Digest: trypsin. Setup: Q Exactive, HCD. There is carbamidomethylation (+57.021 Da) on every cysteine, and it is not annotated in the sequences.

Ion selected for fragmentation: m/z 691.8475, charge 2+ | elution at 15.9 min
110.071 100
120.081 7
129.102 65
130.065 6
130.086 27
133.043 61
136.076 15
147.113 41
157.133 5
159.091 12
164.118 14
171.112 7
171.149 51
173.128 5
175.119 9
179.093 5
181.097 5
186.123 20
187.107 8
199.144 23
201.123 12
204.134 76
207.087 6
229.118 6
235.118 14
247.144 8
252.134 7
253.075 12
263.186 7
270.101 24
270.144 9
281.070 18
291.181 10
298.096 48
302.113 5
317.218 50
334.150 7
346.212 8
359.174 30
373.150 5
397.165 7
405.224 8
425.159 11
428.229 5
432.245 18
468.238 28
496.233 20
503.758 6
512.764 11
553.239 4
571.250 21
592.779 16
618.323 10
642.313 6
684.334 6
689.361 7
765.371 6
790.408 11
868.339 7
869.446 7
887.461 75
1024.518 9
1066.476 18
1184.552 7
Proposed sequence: VVCHPTAWDLGK, probability 99%
Formula: C62H95N17O17S; Theoretical neutral mass: 1381.6813 Da; Bond coverage: 11 of 11; Neutral mass: 1381.680 Da; Order not fixed by the main ion series: none
Explained peaks:
- 110.071: H immonium
- 129.102: y(1)-H2O
- 130.086: y(1)-NH3
- 133.043: C(cam) immonium
- 147.113: y(1)
- 159.091: W immonium
- 171.112: int LG
- 171.149: a(2)
- 186.123: y(2)-H2O
- 187.107: y(2)-NH3
- 199.144: b(2)
- 201.123: int DL-CO
- 204.134: y(2)
- 229.118: int DL
- 235.118: int HP
- 252.134: int PTA-H2O
- 270.101: int CH-CO
- 270.144: int PTA
- 298.096: int CH
- 302.113: int WD
- 317.218: y(3)
- 359.174: b(3)
- 373.150: int AWD
- 397.165: int VCH
- 432.245: y(4)
- 468.238: a(4)
- 496.233: b(4)
- 503.758: y(9)-H2O++
- 512.764: y(9)++
- 571.250: int PTAWD
- 592.779: y(10)++
- 618.323: y(5)
- 642.313: y(11)++
- 684.334: int PTAWDL
- 689.361: y(6)
- 765.371: b(7)
- 790.408: y(7)
- 869.446: y(8)-H2O
- 887.461: y(8)
- 1024.518: y(9)
- 1066.476: b(9)
- 1184.552: y(10)